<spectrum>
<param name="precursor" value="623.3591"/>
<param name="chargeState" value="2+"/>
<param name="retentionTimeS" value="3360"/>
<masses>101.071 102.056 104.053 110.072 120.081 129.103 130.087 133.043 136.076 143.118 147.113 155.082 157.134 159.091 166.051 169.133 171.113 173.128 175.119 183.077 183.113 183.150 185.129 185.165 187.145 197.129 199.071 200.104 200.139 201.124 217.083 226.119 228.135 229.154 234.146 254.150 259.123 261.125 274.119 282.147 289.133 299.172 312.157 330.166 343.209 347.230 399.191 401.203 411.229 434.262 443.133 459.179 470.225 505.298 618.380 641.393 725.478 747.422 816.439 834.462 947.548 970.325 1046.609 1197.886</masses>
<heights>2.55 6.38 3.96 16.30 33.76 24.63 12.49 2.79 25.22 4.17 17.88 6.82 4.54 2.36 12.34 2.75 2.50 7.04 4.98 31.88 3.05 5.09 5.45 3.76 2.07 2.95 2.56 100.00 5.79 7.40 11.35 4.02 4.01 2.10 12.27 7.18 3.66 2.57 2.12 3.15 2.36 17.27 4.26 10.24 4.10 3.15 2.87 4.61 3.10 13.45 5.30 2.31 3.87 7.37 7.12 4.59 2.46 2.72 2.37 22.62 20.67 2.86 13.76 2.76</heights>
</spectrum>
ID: AQVLSELASLSK
Certainty: very high, 99%
Share of listed intensity explained: 67%; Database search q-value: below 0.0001; Source protein: Transcription-repair-coupling factor (mfd, A0A0B7H1N6); Residues whose order the peaks leave open: A1-Q2
Labelled peaks: 200.10 -> b2, 183.08 -> b2-NH3, 129.10 -> y1-H2O, 834.46 -> y8, 947.55 -> y9, 147.11 -> y1, 299.17 -> b3, 1046.61 -> y10, 434.26 -> y4, 130.09 -> y1-NH3, 234.15 -> y2, 217.08 -> int SE, 330.17 -> int LSE, 201.12 -> int LS, 505.30 -> y5, 618.38 -> y6, 173.13 -> int LS-CO, 102.06 -> E immonium, 200.14 -> int QV-CO, 185.13 -> int LA, 401.20 -> int SELA, 157.13 -> int LA-CO, 312.16 -> int LSE-H2O, 228.14 -> int QV, 282.15 -> b3-NH3, 347.23 -> y3, 183.11 -> int LS-H2O, 747.42 -> y7, 199.07 -> int SE-H2O, 101.07 -> Q immonium, 816.44 -> y8-H2O

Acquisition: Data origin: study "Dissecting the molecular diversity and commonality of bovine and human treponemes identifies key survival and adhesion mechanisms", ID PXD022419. Experimental condition: material: cell pellet. Cleavage enzyme: trypsin. The measurements were made on Q Exactive.